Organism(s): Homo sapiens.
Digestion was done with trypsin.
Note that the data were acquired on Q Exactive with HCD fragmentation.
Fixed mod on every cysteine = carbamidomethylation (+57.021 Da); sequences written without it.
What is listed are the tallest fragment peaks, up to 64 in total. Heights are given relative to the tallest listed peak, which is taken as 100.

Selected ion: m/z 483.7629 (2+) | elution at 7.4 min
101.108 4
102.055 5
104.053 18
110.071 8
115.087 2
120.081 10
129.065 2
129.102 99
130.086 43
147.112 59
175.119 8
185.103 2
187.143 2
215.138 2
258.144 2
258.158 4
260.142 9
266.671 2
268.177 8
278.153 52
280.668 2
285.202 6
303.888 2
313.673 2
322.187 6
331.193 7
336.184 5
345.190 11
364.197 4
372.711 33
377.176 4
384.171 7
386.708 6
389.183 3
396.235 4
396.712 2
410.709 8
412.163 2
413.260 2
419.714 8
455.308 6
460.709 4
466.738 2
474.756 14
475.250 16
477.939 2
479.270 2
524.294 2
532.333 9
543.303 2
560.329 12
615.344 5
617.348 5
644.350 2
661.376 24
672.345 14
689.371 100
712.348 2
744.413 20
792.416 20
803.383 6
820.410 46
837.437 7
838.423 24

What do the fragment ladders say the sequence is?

The uncharged mass of the precursor at m/z 483.7629 (2+) is 965.511 Da.

y ladder (C-terminus first), start = water + proton (19.018):
y1 147.112: +128.094 = K
y2 278.153: +131.041 = M
y 838.423: +560.270 = an unread stretch
Gap from the last y ion to MH+: 128.10 = K

b-ion ladder, read starting at the N-terminus, from a single proton (1.007):
b2 285.202: +284.195 = maybe K + R; order not shown
b3 413.260: +128.058 = Q
b4 560.329: +147.069 = F
b5 689.371: +129.042 = E
b6 820.410: +131.039 = M
Beyond the last b ion, up to the whole peptide (MH+, less water): 128.10 = K

Across the two ladders, b 285.202 to the complement of y 838.423: 156.10 = R

The peptide KRQFEMK is the match, with a theoretical mass of 965.512 Da.

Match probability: 0.99
Fragment matches:
a1+	101.108
imm(E)	102.055
imm(M)	104.053
imm(F)	120.081
y1-H2O+	129.102
y1-NH3+	130.086
y1+	147.112
y2-H2O+	260.142
b2-NH3+	268.177
y2+	278.153
b4++	280.668
b2+	285.202
b5-H2O++	336.184
b5++	345.190
y3-H2O+	389.183
b3-NH3+	396.235
b6++	410.709
b3+	413.260
y6++	419.714
precursor-H2O++	474.756
precursor-NH3++	475.250
a4+	532.333
b4-NH3+	543.303
b4+	560.329
a5+	661.376
b5-NH3+	672.345
b5+	689.371
a6+	792.416
b6-NH3+	803.383
b6+	820.410
y6+	838.423